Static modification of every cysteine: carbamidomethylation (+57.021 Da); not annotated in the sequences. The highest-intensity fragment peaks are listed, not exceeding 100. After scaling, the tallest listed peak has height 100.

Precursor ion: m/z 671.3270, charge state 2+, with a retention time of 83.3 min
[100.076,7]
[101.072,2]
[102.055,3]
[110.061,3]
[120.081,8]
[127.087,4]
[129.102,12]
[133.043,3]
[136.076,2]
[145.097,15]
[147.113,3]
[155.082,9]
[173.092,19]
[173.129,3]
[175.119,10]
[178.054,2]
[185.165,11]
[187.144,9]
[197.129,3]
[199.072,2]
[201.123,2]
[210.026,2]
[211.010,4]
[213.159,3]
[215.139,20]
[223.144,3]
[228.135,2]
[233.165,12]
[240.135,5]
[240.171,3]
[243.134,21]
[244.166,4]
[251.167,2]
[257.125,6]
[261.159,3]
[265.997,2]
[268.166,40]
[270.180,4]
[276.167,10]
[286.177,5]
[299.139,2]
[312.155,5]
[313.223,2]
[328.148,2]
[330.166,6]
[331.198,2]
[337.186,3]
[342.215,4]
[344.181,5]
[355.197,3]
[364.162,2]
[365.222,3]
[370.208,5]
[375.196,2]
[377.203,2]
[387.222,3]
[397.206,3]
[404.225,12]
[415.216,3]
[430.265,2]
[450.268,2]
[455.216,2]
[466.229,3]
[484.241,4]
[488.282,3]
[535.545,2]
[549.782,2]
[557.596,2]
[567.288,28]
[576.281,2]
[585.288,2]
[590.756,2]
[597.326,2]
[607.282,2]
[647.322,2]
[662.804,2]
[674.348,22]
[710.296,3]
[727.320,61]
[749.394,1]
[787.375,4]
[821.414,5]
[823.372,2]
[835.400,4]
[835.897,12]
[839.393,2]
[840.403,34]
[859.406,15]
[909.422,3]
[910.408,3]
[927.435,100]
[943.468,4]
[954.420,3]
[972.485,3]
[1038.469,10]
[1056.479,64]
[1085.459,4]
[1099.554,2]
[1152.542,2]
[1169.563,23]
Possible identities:
#1 ATLESLCYQTR	confident, 99%
Molecular formula: C56H92N16O20S
Monoisotopic mass: 1340.6395 Da
Error: -0.0 ppm
Backbone bonds with an ion: 9 of 10
From protein: Glycerol kinase (glpK, P63741)
Position in protein: 378-388
Protein's organism: Staphylococcus aureus
Order not fixed by the main ion series: A1-T2
Peak annotations: 175.119 [y1]; 276.167 [y2]; 404.225 [y3]; 567.288 [y4]; 727.320 [y5]; 364.162 [y5++]; 840.403 [y6]; 927.435 [y7]; 1056.479 [y8]; 1169.563 [y9]; 585.288 [y9++]; 173.092 [b2]; 286.177 [b3]; 415.216 [b4]; 710.296 [y5-NH3]; 823.372 [y6-NH3]; 909.422 [y7-H2O]; 910.408 [y7-NH3]; 455.216 [y7-H2O++]; 1038.469 [y8-H2O]; 1152.542 [y9-NH3]; 576.281 [y9-H2O++]; 155.082 [b2-H2O]; 268.166 [b3-H2O]; 397.206 [b4-H2O]; 484.241 [b5-H2O]; 597.326 [b6-H2O]; 145.097 [a2]; 387.222 [a4]; 173.129 [int(SL-CO)]; 187.144 [int(TL-CO)]; 197.129 [int(TL-H2O)]; 201.123 [int(SL)]; 215.139 [int(TL)]; 243.134 [int(LE)]; 312.155 [int(LES-H2O)]; 330.166 [int(LES)]; 344.181 [int(TLE)]; 101.072 [immonium Q]; 102.055 [immonium E]; 133.043 [immonium C(cam)]; 136.076 [immonium Y]

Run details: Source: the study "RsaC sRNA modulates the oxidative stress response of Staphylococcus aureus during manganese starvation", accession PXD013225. Sample from Staphylococcus aureus. Experimental condition: material: cytoplasmic proteins; method: label-free nanoLC-MS/MS. Peptides were generated by digestion with trypsin.